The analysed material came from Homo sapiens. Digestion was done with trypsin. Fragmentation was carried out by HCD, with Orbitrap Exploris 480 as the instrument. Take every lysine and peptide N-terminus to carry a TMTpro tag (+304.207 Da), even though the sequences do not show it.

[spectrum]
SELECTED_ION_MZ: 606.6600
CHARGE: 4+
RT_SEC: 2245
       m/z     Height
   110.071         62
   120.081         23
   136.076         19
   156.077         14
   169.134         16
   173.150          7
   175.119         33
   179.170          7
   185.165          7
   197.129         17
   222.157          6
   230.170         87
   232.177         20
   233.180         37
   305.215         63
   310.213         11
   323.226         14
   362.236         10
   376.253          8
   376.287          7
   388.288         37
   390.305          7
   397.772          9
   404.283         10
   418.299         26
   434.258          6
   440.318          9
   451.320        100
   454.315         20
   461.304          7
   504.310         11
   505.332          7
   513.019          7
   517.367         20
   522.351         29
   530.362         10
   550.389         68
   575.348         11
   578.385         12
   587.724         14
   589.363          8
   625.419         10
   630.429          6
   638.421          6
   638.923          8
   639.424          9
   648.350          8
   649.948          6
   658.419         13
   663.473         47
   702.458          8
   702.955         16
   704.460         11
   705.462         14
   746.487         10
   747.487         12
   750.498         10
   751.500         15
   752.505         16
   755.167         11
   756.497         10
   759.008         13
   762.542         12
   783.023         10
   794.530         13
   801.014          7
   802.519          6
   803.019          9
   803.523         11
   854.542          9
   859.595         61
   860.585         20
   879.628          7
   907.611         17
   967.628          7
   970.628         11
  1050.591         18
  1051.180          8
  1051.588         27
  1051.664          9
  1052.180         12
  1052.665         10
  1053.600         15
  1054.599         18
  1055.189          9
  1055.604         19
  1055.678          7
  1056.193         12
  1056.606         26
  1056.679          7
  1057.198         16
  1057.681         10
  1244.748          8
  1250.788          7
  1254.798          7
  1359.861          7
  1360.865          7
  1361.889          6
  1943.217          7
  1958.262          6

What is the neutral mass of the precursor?
Subtract 1.00728 from the m/z and multiply the result by 4: 2422.611 Da.

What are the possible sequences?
{"GKLPKQPVIVK": 0.99}

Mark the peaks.
y1 (451.320); y2 (550.389); y3 (663.473); y4 (762.542); y5 (859.595); y8 2+ (759.008); b1 (362.236); b2 2+ (397.772); b3 2+ (454.315); b6 2+ (783.023); b6 3+ (522.351); b8 3+ (587.724); b9 3+ (625.419); y6-NH3 (970.628); y8-NH3 2+ (750.498); a3 (879.628); int PVI (310.213); int PKQ (658.419); int PKQPV (854.542); int PKQPVI (967.628); whole tag (305.215)

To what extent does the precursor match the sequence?
The deviation from the calculated m/z of 606.6609 is -1.5 ppm.

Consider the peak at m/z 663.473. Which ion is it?
The peak at m/z 663.473 is assigned to y3, which represents the last 3 residues (IVK), charge 1+.